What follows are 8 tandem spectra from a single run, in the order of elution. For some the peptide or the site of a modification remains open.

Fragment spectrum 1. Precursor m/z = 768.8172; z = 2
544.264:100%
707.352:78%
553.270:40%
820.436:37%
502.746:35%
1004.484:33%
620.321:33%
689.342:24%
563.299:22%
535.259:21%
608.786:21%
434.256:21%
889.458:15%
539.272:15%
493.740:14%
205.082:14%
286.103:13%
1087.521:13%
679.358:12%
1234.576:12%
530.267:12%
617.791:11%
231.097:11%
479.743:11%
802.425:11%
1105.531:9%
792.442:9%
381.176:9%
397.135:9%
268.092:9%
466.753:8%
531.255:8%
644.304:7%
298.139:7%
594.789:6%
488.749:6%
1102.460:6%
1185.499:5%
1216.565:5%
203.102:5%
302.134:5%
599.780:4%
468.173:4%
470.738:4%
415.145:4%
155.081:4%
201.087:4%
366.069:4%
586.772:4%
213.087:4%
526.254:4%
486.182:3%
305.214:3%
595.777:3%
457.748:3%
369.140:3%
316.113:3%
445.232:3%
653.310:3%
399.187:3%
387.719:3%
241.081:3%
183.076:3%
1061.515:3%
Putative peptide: (tmtpro)-EEGSLS(ph)DTEAD - confident, 99%
Bond coverage: 7 of 10
Precursor neutral mass: 1535.620 Da
Order not fixed by the main ion series: S6-D7, T8-E9, A10-D11
Ion assignments: 205.082 [y2]; 302.134 [int TEA]; 305.214 [cleaved tag]; 316.113 [y3-H2O]; 434.256 [b1]; 563.299 [b2]; 620.321 [b3]; 679.358 [a4]; 689.342 [b4-H2O]; 707.352 [b4]; 792.442 [a5]; 802.425 [b5-H2O]; 820.436 [b5]; 889.458 [b6-H3PO4]; 1004.484 [b7-H3PO4]; 1102.460 [b7]; 1105.531 [b8-H3PO4]; 1185.499 [b8-H2O]; 1234.576 [b9-H3PO4]

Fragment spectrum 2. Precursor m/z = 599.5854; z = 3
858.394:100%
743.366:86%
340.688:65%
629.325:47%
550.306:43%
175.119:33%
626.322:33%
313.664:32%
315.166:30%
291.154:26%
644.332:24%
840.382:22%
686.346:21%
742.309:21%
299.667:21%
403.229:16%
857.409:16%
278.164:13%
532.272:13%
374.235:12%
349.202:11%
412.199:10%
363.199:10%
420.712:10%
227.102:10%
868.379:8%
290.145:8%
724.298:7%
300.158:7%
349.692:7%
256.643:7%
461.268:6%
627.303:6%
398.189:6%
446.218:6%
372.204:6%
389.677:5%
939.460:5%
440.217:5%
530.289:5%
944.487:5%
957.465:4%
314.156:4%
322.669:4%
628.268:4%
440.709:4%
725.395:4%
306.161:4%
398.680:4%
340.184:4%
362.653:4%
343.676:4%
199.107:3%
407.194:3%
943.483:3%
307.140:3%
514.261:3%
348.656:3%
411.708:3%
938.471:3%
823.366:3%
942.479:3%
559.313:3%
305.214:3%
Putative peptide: (tmtpro)-SS(ph)S(ph)NVN(deam)GGPELDR - fairly confident, 90%
Bond coverage: 9 of 12
Precursor neutral mass: 1795.734 Da
Order not fixed by the main ion series: S1-N4
Ion assignments: 175.119 [y1]; 199.107 [int PE-CO]; 227.102 [int PE]; 290.145 [y2]; 305.214 [cleaved tag]; 306.161 [y5-H2O++]; 315.166 [y5++]; 340.184 [int PEL]; 343.676 [y6++]; 403.229 [y3]; 461.268 [b2-H3PO4]; 514.261 [y4-H2O]; 532.272 [y4]; 628.268 [b3-H3PO4]; 629.325 [y5]; 686.346 [y6]; 742.309 [b4-H3PO4]; 743.366 [y7]; 840.382 [y8-H2O]; 858.394 [y8]; 939.460 [y9-H2O]; 957.465 [y9]

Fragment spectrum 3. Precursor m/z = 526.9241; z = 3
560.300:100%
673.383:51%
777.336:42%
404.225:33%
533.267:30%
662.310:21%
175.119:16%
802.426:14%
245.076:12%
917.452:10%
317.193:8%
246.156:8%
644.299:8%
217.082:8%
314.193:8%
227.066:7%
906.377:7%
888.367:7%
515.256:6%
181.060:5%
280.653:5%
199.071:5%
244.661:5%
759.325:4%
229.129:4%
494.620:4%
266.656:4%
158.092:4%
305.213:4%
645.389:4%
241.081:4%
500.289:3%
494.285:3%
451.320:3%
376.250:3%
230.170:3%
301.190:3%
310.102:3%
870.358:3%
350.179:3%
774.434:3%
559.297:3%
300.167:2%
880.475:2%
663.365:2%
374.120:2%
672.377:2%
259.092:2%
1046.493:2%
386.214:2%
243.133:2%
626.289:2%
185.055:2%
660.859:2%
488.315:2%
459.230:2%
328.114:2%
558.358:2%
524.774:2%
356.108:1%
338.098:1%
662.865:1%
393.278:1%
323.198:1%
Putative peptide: (tmtpro)-AS(-h2o)DLEDEESAAR - fairly confident, 85%; something else - doubtful, 15%
Bond coverage: 10 of 11
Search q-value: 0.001
Precursor neutral mass: 1577.750 Da
Order not fixed by the main ion series: S2-D3
Ion assignments: 158.092 [y1-NH3]; 175.119 [y1]; 185.055 [int S(-h2o)D]; 199.071 [int ES-H2O]; 217.082 [int ES]; 227.066 [int ED-H2O]; 229.129 [y2-NH3]; 241.081 [int EE-H2O]; 243.133 [int LE]; 245.076 [int ED]; 246.156 [y2]; 259.092 [int EE]; 300.167 [y3-NH3]; 305.213 [cleaved tag]; 317.193 [y3]; 356.108 [int EDE-H2O]; 374.120 [int EDE]; 376.250 [b1]; 386.214 [y4-H2O]; 404.225 [y4]; 515.256 [y5-H2O]; 533.267 [y5]; 560.300 [b3]; 644.299 [y6-H2O]; 645.389 [a4]; 662.310 [y6]; 673.383 [b4]; 759.325 [y7-H2O]; 774.434 [a5]; 777.336 [y7]; 802.426 [b5]; 888.367 [y8-H2O]; 906.377 [y8]; 917.452 [b6]; 1046.493 [b7]

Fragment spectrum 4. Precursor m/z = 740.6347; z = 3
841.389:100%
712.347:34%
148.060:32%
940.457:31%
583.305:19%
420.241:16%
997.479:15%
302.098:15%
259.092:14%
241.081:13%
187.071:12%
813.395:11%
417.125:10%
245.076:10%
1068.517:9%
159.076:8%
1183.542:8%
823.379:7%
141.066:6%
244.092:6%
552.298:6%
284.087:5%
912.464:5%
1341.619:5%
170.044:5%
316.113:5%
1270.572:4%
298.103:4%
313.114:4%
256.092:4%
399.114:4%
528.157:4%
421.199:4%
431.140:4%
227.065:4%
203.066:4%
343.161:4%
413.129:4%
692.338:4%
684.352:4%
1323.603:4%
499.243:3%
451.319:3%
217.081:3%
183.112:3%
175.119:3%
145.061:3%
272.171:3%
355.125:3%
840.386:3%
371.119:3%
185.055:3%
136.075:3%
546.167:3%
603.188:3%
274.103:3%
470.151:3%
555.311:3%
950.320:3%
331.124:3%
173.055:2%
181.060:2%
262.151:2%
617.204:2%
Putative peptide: (tmtpro)-DYEEVGADSADGEDEGEE - confident, 99%
Bond coverage: 11 of 17
Precursor neutral mass: 2218.882 Da
Order not fixed by the main ion series: D11-E17
Ion assignments: 136.075 [immonium Y]; 141.066 [int SA-H2O]; 145.061 [int DG-CO]; 148.060 [y1]; 159.076 [int SA]; 173.055 [int DG]; 185.055 [int DS-H2O]; 187.071 [int AD]; 203.066 [int DS]; 217.081 [int ED-CO]; 227.065 [int ED-H2O]; 244.092 [int GAD]; 245.076 [int ED]; 256.092 [int ADS-H2O]; 259.092 [y2-H2O]; 274.103 [int ADS]; 284.087 [int DGE-H2O]; 302.098 [int DGE]; 316.113 [y3-H2O]; 331.124 [int GADS]; 343.161 [int VGAD]; 417.125 [int DGED]; 420.241 [b1]; 431.140 [int GEDE]; 555.311 [a2]; 583.305 [b2]; 684.352 [a3]; 712.347 [b3]; 813.395 [a4]; 823.379 [b4-H2O]; 841.389 [b4]; 912.464 [a5]; 940.457 [b5]; 950.320 [y9]; 997.479 [b6]; 1068.517 [b7]; 1183.542 [b8]; 1270.572 [b9]; 1323.603 [b10-H2O]; 1341.619 [b10]

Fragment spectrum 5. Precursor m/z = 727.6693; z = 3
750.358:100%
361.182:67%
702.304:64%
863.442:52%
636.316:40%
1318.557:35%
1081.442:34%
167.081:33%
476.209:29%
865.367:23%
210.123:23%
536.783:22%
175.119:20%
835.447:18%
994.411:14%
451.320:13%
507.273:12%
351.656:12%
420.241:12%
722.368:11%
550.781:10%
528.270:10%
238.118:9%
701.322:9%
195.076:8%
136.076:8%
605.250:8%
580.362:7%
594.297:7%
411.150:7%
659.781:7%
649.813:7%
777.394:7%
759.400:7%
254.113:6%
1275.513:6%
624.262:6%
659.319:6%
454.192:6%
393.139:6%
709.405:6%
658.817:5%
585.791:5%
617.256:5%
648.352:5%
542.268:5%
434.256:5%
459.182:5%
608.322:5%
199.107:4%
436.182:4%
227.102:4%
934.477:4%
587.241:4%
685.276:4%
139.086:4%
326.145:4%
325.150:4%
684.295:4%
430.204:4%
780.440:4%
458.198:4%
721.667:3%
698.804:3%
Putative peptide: none found
Precursor neutral mass: 2179.986 Da

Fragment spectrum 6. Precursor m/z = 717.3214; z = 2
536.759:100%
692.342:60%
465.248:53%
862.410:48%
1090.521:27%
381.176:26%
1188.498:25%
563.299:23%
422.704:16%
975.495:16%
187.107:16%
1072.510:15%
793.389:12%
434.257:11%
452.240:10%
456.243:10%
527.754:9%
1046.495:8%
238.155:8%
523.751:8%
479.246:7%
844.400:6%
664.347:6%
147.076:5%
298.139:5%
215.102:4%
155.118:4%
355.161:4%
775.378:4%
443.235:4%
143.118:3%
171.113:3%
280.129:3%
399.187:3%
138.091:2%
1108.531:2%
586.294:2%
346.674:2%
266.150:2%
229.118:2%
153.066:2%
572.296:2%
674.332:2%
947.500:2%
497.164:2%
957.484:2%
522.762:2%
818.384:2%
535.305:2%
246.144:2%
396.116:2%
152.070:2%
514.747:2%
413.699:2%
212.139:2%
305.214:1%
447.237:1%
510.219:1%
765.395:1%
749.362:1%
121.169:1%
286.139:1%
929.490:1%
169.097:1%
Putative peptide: (tmtpro)-EEETS(ph)IDVAG - confident, 98%
Bond coverage: 6 of 9
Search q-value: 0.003
Precursor neutral mass: 1432.628 Da
Order not fixed by the main ion series: S5-D7, A9-G10
Ion assignments: 143.118 [int VA-CO]; 147.076 [y2]; 171.113 [int VA]; 187.107 [int DV-CO]; 215.102 [int DV]; 229.118 [int ID]; 246.144 [y3]; 286.139 [int DVA]; 305.214 [cleaved tag]; 396.116 [int S(ph)ID]; 434.257 [b1]; 456.243 [y5-H2O]; 497.164 [int TS(ph)ID]; 535.305 [a2]; 563.299 [b2]; 664.347 [a3]; 674.332 [b3-H2O]; 692.342 [b3]; 765.395 [a4]; 775.378 [b4-H2O]; 793.389 [b4]; 862.410 [b5-H3PO4]; 975.495 [b6-H3PO4]; 1090.521 [b7-H3PO4]; 1188.498 [b7]

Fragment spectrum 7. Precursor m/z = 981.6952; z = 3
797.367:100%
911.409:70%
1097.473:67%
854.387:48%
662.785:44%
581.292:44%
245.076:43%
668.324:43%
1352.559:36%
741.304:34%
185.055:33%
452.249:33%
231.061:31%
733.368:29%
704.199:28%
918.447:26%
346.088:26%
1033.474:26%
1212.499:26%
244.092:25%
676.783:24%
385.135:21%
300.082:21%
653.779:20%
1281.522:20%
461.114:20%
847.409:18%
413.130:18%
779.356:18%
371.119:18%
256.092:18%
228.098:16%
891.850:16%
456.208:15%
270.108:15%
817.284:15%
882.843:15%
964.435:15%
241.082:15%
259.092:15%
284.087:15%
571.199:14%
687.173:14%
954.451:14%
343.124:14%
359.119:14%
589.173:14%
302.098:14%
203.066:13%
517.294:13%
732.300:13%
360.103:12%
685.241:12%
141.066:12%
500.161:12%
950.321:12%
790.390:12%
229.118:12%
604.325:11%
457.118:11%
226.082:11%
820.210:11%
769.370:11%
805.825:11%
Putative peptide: (tmtpro)-M(ox)ESEGGADDS(ph)AEEGDLLDDDDNED - fairly confident, 90%
Bond coverage: 9 of 23
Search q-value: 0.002
Precursor neutral mass: 2942.064 Da
Order not fixed by the main ion series: A7-D8, S10-L16, L17-D24
Ion assignments: 203.066 [int DD-CO]; 226.082 [int NE-H2O]; 229.118 [int DL]; 231.061 [int DD]; 241.082 [int EE-H2O]; 244.092 [int NE]; 245.076 [y2-H2O]; 259.092 [int EE]; 302.098 [int ADD]; 346.088 [int DDD]; 359.119 [y3-H2O]; 360.103 [y3-NH3]; 452.249 [b1]; 461.114 [int DDDD]; 517.294 [b2-CH4SO]; 581.292 [b2]; 589.173 [y5-H2O]; 604.325 [b3-CH4SO]; 668.324 [b3]; 704.199 [y6-H2O]; 733.368 [b4-CH4SO]; 769.370 [a4]; 779.356 [b4-H2O]; 790.390 [b5-CH4SO]; 797.367 [b4]; 820.210 [y7-NH3]; 847.409 [b6-CH4SO]; 854.387 [b5]; 911.409 [b6]; 918.447 [b7-CH4SO]; 950.321 [y8]; 964.435 [b7-H2O]; 1033.474 [b8-CH4SO]; 1097.473 [b8]; 1212.499 [b9]; 1281.522 [b10-H3PO4]; 1352.559 [b11-H3PO4]

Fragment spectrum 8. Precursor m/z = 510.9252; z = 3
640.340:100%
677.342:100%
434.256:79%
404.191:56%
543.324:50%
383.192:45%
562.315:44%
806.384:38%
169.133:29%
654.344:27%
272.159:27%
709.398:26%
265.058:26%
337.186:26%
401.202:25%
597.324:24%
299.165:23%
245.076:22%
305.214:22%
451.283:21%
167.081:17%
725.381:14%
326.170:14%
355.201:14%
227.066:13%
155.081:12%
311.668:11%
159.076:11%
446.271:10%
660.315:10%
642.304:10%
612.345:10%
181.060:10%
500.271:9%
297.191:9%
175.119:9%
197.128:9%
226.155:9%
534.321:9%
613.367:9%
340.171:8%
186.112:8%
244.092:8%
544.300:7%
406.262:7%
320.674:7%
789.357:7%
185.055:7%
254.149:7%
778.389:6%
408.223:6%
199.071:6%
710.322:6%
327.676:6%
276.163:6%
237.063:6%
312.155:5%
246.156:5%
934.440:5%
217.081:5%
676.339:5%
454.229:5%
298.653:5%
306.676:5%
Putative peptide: (tmtpro)-EQDEAGPVEIS(-h2o)A - leaning, 80%; something else - doubtful, 20%
Precursor neutral mass: 1529.754 Da
Ion assignments: 155.081 [int GP]; 159.076 [y2]; 169.133 [int PV-CO]; 197.128 [int PV]; 217.081 [int DE-CO]; 227.066 [int DE-H2O]; 244.092 [int QD]; 245.076 [int DE]; 254.149 [y3-H2O]; 272.159 [y3]; 305.214 [cleaved tag]; 312.155 [int EIS(-h2o)]; 326.170 [int PVE]; 383.192 [y4-H2O]; 401.202 [y4]; 406.262 [a1]; 434.256 [b1]; 500.271 [y5]; 534.321 [a2]; 544.300 [b2-H2O]; 562.315 [b2]; 597.324 [y6]; 654.344 [y7]; 660.315 [b3-NH3]; 677.342 [b3]; 725.381 [y8]; 778.389 [a4]; 789.357 [b4-NH3]; 806.384 [b4]; 934.440 [b6]

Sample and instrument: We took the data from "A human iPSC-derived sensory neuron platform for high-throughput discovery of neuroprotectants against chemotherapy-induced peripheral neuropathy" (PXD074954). The sample is from Homo sapiens. SDS lysis, reduction/alkylation, methanol/chloroform precipitation, Lys-C/trypsin digestion, Fe-NTA phosphopeptide enrichment, TMTpro 18plex labelling, high-pH reversed-phase fractionation into 24 fractions, LC-MS/MS on Orbitrap Ascend. Sample details: run type: fraction series; extract: Fe-NTA phosphopeptide enrichment; fraction: 5. Peptides were generated by digestion with trypsin. The mass spectrometer used was Orbitrap Ascend, with HCD as the fragmentation method.